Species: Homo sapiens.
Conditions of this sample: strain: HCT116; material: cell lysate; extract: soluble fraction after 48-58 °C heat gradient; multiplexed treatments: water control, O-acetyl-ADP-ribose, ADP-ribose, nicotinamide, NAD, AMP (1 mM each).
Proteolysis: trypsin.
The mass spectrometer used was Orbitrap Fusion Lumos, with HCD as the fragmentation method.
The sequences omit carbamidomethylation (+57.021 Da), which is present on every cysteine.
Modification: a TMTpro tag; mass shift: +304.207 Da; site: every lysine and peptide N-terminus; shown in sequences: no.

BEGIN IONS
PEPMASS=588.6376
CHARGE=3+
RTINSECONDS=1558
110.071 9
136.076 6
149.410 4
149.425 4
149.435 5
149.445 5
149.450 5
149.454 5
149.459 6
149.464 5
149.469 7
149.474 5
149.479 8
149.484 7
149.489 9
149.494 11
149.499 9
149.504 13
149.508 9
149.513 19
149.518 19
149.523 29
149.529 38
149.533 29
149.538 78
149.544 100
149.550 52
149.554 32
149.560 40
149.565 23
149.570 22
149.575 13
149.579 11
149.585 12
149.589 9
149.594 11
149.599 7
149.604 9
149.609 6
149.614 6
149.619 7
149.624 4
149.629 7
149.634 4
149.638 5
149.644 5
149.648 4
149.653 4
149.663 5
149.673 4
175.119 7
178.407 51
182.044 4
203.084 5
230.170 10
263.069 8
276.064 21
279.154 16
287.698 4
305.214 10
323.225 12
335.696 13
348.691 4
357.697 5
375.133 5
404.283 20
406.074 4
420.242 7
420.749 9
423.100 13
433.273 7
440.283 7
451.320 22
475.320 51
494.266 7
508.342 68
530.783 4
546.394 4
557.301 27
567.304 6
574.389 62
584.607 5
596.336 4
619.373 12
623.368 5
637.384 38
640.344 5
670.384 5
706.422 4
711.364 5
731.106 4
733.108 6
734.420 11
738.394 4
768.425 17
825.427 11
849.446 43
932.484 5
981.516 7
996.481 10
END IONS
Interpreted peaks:
y1 +K	451.320
y2 +G	508.342
y3 +E	637.384
y4 +M	768.425
b1 +V	404.283
b2 +A	475.320
b3 +V	574.389
b4 +C	734.420
b5 +D	849.446
b6 +M[+15.9949]	996.481
y3-H2O	619.373
b6-CH4SO	932.484
a3	546.394
a4	706.422
p-CH4SO(3+)	567.304
internal VCD	375.133
internal CDM[+15.9949]	423.100
intact tag	305.214
Peptide call: VAVCDM[+15.9949]MEGK (confident)
Formula: C61[13C]14H128N14[15N]4O23S3 | Calculated mass: 1762.8913 Da | Precursor error: -0.2 ppm | Matched intensity: 28% | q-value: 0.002